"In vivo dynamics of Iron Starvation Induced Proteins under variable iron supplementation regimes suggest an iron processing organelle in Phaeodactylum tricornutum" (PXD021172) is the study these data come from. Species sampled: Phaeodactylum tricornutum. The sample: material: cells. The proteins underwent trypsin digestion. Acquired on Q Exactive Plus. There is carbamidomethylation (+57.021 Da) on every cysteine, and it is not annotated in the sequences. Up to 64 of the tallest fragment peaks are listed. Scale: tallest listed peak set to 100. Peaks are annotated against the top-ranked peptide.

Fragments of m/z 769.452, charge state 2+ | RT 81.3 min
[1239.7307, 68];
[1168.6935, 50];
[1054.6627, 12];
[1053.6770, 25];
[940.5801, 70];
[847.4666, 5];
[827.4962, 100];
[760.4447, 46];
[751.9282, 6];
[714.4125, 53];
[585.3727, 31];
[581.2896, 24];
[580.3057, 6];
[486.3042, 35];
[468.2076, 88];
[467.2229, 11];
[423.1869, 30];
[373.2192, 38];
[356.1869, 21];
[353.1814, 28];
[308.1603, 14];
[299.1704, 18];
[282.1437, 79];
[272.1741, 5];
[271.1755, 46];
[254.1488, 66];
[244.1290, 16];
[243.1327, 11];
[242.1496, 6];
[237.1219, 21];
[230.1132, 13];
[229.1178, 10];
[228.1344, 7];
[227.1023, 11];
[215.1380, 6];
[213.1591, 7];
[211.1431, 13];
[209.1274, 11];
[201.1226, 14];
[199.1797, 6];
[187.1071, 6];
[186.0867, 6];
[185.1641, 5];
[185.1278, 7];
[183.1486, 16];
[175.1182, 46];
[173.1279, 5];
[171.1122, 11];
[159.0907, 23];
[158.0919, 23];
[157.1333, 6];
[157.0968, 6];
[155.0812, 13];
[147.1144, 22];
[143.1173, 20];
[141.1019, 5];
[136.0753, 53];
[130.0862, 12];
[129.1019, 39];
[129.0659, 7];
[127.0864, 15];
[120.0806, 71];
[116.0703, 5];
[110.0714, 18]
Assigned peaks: -
Leading candidate: unassigned
Measured neutral mass: 1536.889 Da